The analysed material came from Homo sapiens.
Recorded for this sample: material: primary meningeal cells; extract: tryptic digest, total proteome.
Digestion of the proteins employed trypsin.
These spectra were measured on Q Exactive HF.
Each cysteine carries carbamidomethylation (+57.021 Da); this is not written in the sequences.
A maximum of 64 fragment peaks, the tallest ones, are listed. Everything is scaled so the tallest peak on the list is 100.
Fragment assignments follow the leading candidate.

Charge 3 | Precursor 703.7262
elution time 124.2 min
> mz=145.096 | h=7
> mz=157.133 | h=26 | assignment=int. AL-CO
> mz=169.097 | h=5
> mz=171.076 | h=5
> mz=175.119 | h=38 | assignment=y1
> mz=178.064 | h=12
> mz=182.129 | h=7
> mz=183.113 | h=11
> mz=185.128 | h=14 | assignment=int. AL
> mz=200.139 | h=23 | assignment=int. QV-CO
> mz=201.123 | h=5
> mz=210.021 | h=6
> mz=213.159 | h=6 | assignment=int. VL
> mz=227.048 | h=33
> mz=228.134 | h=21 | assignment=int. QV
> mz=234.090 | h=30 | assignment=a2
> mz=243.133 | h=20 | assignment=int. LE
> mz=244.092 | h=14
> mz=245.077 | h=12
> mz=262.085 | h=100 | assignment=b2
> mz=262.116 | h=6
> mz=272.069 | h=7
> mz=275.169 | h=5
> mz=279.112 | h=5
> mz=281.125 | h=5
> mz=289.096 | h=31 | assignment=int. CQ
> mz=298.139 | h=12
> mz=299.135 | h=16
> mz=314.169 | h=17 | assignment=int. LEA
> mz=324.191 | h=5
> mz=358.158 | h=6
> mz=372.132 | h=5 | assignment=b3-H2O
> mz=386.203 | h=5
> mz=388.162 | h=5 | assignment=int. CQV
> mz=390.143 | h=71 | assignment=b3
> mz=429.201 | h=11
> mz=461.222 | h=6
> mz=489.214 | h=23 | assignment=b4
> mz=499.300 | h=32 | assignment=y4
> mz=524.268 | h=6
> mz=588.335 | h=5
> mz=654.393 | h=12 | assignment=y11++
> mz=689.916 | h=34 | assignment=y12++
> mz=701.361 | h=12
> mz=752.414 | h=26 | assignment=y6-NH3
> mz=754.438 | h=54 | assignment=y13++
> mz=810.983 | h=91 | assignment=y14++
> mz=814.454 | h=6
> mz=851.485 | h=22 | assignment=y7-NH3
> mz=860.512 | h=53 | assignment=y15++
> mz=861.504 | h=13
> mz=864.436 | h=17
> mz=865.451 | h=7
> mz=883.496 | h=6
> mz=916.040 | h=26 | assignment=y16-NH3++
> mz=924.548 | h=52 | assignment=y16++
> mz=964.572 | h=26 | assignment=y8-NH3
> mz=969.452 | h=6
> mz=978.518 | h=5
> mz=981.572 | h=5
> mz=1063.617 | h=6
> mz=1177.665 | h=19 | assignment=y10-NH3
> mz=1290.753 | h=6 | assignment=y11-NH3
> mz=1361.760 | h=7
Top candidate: TCQVLEALNVLVNRPNIR
Match confidence: 90%
PTMs: only the fixed ones; Elemental formula: C90H157N29O27S; Calculated monoisotopic mass: 2108.1524 Da; Bond coverage: 8 of 17; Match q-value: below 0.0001; Organism: Homo sapiens; Observed mass: 2108.157 Da